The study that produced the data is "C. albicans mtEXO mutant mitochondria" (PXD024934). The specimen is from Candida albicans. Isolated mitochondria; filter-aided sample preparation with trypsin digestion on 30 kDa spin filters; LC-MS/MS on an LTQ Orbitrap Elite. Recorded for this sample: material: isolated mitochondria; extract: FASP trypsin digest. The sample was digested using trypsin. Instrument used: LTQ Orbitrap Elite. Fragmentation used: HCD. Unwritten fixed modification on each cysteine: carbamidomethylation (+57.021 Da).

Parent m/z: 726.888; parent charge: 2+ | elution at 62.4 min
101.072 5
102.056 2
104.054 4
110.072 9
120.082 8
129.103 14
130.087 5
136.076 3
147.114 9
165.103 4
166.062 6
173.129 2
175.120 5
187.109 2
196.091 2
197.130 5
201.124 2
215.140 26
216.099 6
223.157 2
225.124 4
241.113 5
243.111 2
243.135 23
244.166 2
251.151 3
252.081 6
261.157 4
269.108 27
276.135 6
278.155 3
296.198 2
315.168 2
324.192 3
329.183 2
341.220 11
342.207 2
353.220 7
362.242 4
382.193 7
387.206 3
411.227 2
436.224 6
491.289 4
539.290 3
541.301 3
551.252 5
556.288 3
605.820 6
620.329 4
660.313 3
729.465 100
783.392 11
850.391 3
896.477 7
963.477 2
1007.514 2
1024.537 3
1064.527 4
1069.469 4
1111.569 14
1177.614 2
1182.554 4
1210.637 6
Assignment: ELVSQIYEESKK (99%)
PTMs: none; Formula: C64H105N15O23; Share of listed intensity explained: 38%; From protein: ATP-dependent RNA helicase DED1 (DED1, Q5A4E2); Protein positions: 280-291; Precursor neutral mass: 1451.761 Da; Residues whose order the peaks leave open: E1-L2, S10-K11
Peak identities: 101.072 -> imm. Q, 102.056 -> a1, 129.103 -> y1-H2O, 130.087 -> y1-NH3, 136.076 -> imm. Y, 147.114 -> y1, 215.140 -> a2, 225.124 -> b2-H2O, 243.135 -> b2, 315.168 -> internal VSQ, 324.192 -> b3-H2O, 329.183 -> internal SQI, 342.207 -> b3, 362.242 -> y3, 411.227 -> b4-H2O, 491.289 -> y4, 539.290 -> b5-H2O, 556.288 -> y9 2+, 605.820 -> y10 2+, 620.329 -> y5, 783.392 -> y6, 896.477 -> y7, 1007.514 -> y8-NH3, 1024.537 -> y8, 1111.569 -> y9, 1210.637 -> y10